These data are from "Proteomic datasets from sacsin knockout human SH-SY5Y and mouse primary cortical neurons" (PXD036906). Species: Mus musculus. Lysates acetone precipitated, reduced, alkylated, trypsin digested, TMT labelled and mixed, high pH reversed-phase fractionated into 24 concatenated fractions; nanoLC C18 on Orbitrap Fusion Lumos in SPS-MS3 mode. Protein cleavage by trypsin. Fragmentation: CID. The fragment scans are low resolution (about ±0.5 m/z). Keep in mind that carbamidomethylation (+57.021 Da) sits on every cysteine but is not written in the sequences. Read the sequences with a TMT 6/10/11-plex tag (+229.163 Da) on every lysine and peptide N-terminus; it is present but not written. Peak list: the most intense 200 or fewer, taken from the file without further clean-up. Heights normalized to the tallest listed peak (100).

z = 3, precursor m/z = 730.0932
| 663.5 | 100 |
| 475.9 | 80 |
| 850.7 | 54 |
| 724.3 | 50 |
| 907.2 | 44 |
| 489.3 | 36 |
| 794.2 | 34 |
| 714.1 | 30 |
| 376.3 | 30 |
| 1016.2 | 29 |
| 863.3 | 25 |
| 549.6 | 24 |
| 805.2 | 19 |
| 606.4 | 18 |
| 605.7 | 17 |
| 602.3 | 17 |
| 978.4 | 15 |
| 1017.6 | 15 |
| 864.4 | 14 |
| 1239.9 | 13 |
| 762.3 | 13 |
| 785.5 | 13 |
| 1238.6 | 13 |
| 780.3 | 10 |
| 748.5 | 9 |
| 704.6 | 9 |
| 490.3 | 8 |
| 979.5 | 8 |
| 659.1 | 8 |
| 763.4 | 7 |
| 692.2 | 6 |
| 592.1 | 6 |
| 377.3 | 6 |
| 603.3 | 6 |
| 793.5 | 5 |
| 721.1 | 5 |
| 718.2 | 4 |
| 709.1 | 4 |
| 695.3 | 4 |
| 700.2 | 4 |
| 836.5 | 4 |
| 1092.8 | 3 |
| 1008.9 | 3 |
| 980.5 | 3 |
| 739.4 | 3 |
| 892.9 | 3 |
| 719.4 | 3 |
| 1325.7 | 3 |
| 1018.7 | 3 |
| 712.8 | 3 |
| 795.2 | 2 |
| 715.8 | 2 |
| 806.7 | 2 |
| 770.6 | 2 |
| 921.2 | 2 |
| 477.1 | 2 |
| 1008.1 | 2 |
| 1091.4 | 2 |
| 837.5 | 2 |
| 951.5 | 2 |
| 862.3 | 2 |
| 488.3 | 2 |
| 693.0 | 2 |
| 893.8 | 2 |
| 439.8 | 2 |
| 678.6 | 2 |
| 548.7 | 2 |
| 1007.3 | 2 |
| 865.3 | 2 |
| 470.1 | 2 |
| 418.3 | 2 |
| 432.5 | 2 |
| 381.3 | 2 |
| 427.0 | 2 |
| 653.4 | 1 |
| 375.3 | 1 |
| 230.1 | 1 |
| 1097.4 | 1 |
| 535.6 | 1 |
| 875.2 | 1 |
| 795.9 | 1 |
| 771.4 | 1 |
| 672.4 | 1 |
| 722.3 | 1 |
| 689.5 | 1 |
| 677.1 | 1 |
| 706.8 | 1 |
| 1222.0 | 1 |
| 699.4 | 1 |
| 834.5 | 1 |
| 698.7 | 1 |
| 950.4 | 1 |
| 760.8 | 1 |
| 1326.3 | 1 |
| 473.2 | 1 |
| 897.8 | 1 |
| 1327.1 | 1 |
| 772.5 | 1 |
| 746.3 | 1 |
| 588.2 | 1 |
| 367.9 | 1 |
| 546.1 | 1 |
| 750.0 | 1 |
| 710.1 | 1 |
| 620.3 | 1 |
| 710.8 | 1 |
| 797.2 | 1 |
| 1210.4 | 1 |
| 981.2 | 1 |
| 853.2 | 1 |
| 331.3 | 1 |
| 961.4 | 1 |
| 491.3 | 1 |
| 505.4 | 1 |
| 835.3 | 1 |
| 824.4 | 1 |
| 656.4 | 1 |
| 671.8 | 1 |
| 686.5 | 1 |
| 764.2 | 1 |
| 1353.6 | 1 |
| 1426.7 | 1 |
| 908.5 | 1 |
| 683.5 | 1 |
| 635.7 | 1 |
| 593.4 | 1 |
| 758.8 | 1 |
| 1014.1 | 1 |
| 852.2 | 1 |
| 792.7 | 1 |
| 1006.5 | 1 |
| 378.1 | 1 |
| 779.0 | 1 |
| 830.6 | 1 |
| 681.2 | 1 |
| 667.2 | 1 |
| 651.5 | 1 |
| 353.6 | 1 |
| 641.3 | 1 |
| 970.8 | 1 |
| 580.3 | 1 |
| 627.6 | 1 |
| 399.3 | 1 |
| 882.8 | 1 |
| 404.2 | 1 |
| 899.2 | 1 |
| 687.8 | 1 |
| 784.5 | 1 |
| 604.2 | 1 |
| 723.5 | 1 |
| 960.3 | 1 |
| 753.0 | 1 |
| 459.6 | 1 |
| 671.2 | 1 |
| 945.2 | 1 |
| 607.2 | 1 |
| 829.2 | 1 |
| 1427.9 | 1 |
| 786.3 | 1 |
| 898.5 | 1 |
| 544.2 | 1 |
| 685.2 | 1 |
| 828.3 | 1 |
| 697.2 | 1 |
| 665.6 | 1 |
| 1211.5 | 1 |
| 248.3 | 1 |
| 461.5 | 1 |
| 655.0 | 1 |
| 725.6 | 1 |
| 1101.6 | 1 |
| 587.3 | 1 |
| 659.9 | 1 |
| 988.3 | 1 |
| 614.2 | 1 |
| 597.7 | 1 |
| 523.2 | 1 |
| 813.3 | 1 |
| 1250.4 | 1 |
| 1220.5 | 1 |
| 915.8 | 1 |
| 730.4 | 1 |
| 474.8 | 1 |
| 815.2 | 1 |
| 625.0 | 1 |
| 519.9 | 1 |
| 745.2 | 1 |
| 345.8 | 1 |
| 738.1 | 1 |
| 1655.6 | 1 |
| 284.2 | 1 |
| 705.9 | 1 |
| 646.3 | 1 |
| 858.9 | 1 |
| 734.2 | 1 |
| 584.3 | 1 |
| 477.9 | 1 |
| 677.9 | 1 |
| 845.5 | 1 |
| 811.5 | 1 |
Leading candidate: KFTDFIDTCLIK (confidence 99%)
Modified residues: only the fixed ones; Theoretical neutral mass: 2187.2582 Da; Precursor mass error: -0.2 ppm; Cleavages seen: 8 of 11; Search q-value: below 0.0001; Taxon: Mus musculus
Peak annotations:
376.3 y_1
377.3 y_1 13C
475.9 b_4(2+)
489.3 y_2
490.3 y_2 13C
549.6 b_5(2+)
602.3 y_3
603.3 y_3 13C
606.4 b_6(2+)
663.5 b_7(2+)
714.1 b_8(2+)
724.3 p-H2O(3+)
762.3 y_4
763.4 y_4 13C
794.2 b_9(2+)
850.7 b_10(2+)
863.3 y_5
864.4 y_5 13C
907.2 b_11(2+)
978.4 y_6
979.5 y_6 13C
1238.6 y_8
1325.7 b_7